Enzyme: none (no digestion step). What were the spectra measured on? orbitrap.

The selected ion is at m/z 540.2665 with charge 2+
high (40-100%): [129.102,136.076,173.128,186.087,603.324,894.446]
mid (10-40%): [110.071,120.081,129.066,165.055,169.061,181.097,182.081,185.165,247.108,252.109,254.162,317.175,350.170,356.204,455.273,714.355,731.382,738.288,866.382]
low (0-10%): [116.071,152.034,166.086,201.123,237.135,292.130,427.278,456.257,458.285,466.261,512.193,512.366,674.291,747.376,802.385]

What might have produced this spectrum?
GQYQPRPSF
Estimated probability: 0.99

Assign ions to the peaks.
m/z 603.324: y(5)
m/z 136.076: immonium Y
m/z 894.446: y(7)
m/z 186.087: b(2)
m/z 169.061: b(2)-NH3
m/z 731.382: y(6)
m/z 714.355: y(6)-NH3
m/z 254.162: internal PR
m/z 120.081: immonium F
m/z 350.170: y(3)
m/z 292.130: internal QY
m/z 166.086: y(1)

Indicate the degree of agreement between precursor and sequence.
Expected m/z 540.2671; deviation -1.1 ppm.

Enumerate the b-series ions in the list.
b2.

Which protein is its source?
Protocadherin-18 (PCDH18, Q9HCL0), residues 841 to 849.